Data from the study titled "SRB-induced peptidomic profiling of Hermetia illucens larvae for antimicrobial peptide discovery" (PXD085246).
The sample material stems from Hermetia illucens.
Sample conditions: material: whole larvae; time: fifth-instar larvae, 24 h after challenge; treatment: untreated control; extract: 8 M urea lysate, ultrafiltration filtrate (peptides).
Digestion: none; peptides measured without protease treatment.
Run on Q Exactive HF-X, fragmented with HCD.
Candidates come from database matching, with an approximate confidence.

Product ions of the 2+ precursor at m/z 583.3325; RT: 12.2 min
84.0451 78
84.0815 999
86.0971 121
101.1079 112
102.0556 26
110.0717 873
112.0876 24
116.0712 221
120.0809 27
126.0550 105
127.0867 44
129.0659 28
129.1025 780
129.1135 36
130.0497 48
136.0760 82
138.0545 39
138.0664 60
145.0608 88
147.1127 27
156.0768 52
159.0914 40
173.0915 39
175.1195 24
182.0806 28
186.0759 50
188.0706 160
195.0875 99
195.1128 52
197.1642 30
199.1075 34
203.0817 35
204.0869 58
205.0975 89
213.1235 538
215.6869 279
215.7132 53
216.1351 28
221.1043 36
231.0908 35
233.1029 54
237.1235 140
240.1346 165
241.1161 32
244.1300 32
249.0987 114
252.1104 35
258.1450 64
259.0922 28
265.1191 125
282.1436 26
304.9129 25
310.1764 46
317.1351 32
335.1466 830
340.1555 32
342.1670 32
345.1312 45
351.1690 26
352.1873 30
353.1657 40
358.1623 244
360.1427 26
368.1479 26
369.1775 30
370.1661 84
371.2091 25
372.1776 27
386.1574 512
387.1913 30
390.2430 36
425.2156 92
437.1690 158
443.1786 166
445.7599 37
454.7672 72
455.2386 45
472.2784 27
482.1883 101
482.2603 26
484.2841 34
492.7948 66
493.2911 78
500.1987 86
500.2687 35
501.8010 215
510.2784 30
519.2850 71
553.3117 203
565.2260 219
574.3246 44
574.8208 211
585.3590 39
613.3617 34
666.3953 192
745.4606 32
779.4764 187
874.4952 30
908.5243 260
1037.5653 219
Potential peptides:
  KEELIKSRY (0.99)
Modified residues: none | Chemical formula: C52H88N14O16 | Share of listed intensity explained: 33%
Peak annotations: Imm-K-NH3 (84.08), y7 (908.52), y8 (1037.57), precursor-NH3 2+ (574.82), y4 (553.31), y5 (666.40), y6 (779.48), b2-H2O (240.13), Imm-L/I (86.10), a1 (101.11), y3 (425.22), b3-NH3 (370.17), Imm-Y (136.08), Imm-E-H2O (84.05), y7 2+ (454.77), y8 2+ (519.29), b8 2+ (492.79), b2 (258.15), precursor-H2O 2+ (574.32), a5 (585.36), y7-H2O 2+ (445.76), y6 2+ (390.24), Imm-R (129.11), b4 (500.27), b8-NH3 2+ (484.28), b5 (613.36), b2-NH3 (241.12), b3-H2O (369.18), y8-H2O 2+ (510.28), b3 (387.19), y1 (182.08), internal EEL (372.18), a4 (472.28), Imm-E (102.06), b4-H2O (482.26), Imm-R-NH3 (112.09)